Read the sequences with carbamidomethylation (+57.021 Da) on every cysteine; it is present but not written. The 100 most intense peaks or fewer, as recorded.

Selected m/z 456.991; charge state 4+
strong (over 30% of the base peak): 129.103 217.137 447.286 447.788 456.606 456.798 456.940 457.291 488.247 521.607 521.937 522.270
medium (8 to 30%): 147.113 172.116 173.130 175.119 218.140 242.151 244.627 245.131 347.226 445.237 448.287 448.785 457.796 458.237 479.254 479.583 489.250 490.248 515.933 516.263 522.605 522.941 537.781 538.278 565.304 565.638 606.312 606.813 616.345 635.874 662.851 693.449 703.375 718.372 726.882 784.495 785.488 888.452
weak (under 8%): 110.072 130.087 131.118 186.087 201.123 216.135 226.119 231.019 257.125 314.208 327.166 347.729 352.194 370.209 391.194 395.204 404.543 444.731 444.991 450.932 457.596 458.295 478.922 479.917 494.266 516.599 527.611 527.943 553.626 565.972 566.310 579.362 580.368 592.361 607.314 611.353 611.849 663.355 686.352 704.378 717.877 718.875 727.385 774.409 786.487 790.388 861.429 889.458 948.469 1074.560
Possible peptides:
1. MLQQLHSVNASKPSER (very strong)
Modifications: none | Theoretical neutral mass: 1823.9312 Da | Backbone bonds with an ion: 14 of 15 | Protein match: Serine/threonine-protein kinase PLK1 (PLK1, P53350) | Residues: 377-392 | Species: Homo sapiens | Neutral mass: 1823.935 Da | Order not fixed by the main ion series: S14-E15
Annotation: 175.119 (y1) | 391.194 (y3) | 488.247 (y4) | 244.627 (y4^2) | 616.345 (y5) | 703.375 (y6) | 352.194 (y6^2) | 774.409 (y7) | 888.452 (y8) | 444.731 (y8^2) | 494.266 (y9^2) | 1074.560 (y10) | 537.781 (y10^2) | 606.312 (y11^2) | 404.543 (y11^3) | 662.851 (y12^2) | 726.882 (y13^2) | 527.611 (y14^3) | 565.304 (y15^3) | 717.877 (b13^2) | 478.922 (b13^3) | 686.352 (y6-NH3) | 718.372 (y13-NH3^2) | 217.137 (a2) | 186.087 (internal NA) | 216.135 (internal SK) | 242.151 (internal LQ) | 257.125 (internal QQ) | 370.209 (internal LQQ) | 110.072 (H immonium) | 218.140 (a2+i) | 245.131 (y4^2+i) | 489.250 (y4+i) | 527.943 (y14^3+i) | 538.278 (y10^2+i) | 565.638 (y15^3+i) | 565.972 (y15^3+2i) | 566.310 (y15^3+3i) | 606.813 (y11^2+i) | 607.314 (y11^2+2i) | 663.355 (y12^2+i) | 704.378 (y6+i) | 718.875 (y13-NH3^2+i) | 727.385 (y13^2+i) | 889.458 (y8+i)

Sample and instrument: The sample originates from Homo sapiens. Fragmentation | HCD.